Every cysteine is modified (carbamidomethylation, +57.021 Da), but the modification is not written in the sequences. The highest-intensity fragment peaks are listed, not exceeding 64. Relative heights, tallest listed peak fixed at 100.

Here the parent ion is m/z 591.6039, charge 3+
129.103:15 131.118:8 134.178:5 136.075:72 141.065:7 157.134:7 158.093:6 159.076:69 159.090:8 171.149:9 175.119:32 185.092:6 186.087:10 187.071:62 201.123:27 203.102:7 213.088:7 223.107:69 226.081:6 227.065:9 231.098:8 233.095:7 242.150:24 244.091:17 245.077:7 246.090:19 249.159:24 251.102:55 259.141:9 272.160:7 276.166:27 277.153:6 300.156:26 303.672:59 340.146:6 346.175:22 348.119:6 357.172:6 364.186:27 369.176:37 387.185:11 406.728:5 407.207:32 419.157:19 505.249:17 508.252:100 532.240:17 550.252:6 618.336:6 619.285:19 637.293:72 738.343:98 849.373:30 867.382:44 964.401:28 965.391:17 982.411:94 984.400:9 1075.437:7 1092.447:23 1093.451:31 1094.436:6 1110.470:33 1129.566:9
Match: N(+0.98)AISYLQDETETMTR (0.98)
Modifications: deamidation on N1 | Chemical formula: C73H117N19O30S | Monoisotopic mass: 1771.7934 Da | Intensity explained: 84% | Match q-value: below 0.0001 | Precursor neutral mass: 1771.790 Da
Peak assignments: imm Y (136.075); y1-NH3+ (158.093); a2+ (159.076); y1+ (175.119); b2+ (187.071); int(IS) (201.123); int(ET-CO) (203.102); int(ET-H2O) (213.088); int(SY-CO) (223.107); int(DE-H2O) (227.065); int(ET) (231.098); int(TM) (233.095); int(LQ) (242.150); int(QD) (244.091); int(DE) (245.077); int(YL-CO) (249.159); int(SY) (251.102); y2-NH3+ (259.141); a3+ (272.160); y2+ (276.166); int(YL) (277.153); b3+ (300.156); int(ISY-H2O) (346.175); int(ISY) (364.186); b4-H2O+ (369.176); b4+ (387.185); y3+ (407.207); y4+ (508.252); b5-H2O+ (532.240); b5+ (550.252); y5-H2O+ (619.285); y5+ (637.293); y6+ (738.343); y7-H2O+ (849.373); y7+ (867.382); y8-H2O+ (964.401); y8-NH3+ (965.391); y8+ (982.411); y9-H2O+ (1092.447); y9-NH3+ (1093.451); y9+ (1110.470)

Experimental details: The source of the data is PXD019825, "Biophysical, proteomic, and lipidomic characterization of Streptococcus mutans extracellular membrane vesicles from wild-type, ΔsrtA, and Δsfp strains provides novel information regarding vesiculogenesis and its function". Sample from Streptococcus mutans serotype C. The sample: material: cytoplasmic membrane; medium: Terleckyj defined medium; genotype: wild type. The peptides result from digestion with trypsin. Measurements were performed with Q Exactive HF as the instrument.